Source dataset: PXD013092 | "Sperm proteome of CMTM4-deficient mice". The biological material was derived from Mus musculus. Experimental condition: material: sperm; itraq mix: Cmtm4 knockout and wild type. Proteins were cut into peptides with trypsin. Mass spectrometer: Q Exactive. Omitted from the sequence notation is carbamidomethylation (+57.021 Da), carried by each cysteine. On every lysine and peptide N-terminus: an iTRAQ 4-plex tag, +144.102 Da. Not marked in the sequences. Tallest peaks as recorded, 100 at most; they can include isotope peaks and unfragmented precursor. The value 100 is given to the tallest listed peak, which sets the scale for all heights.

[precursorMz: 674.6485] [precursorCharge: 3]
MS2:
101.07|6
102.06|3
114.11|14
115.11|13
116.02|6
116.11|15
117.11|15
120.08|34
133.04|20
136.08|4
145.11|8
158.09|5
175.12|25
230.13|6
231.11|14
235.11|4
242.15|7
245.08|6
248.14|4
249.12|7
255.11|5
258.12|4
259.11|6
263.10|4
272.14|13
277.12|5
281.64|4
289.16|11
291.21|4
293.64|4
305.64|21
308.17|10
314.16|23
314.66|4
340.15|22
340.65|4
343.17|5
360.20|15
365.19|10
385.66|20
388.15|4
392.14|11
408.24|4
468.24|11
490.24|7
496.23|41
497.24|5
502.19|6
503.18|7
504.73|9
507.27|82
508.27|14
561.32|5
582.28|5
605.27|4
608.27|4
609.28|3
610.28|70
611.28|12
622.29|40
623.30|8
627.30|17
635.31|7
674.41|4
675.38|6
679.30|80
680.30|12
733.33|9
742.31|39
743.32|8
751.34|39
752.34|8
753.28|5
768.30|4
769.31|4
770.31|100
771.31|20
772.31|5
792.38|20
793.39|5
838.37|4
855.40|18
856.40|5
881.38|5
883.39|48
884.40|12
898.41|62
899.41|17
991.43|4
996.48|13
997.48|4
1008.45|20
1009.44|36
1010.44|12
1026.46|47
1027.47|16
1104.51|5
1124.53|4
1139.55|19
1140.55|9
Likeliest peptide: YGMNCLIQFEDFANR
Estimated confidence: 99%
Mods: only the fixed ones; Chemical formula: C86[13C]3H132N23[15N]O26S2; Theoretical neutral mass: 2020.9257 Da; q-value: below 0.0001; Protein's organism: Mus musculus; Neutral mass: 2020.924 Da; Order taken from the database: none
Peak annotations:
101.07  imm(Q)
102.06  imm(E)
114.11  reporter ion
115.11  reporter ion
116.11  reporter ion
117.11  reporter ion
120.08  imm(F)
133.04  imm(C(cam))
136.08  imm(Y)
145.11  whole tag
158.09  y1-NH3
175.12  y1
235.11  DF-CO internal
242.15  IQ internal
245.08  ED internal
249.12  FE-CO internal
259.11  FE-H2O internal
263.10  DF internal
272.14  y2-NH3
277.12  FE internal
289.16  y2
308.17  b1
343.17  y3-NH3
360.20  y3
365.19  b2
392.14  FED internal
468.24  a3
490.24  y4-NH3
496.23  b3
497.24  b3+i
504.73  y8-H2O^2
507.27  y4
508.27  y4+i
582.28  a4
605.27  y5-NH3
610.28  b4
611.28  b4+i
622.29  y5
623.30  y5+i
733.33  y6-H2O
742.31  a5
743.32  a5+i
751.34  y6
752.34  y6+i
753.28  b5-NH3
770.31  b5
771.31  b5+i
772.31  b5+2i
855.40  a6
856.40  a6+i
881.38  y7-NH3
883.39  b6
884.40  b6+i
898.41  y7
899.41  y7+i
996.48  b7
997.48  b7+i
1008.45  y8-H2O
1009.44  y8-NH3
1010.44  y8-NH3+i
1026.46  y8
1027.47  y8+i
1124.53  b8
1139.55  y9
1140.55  y9+i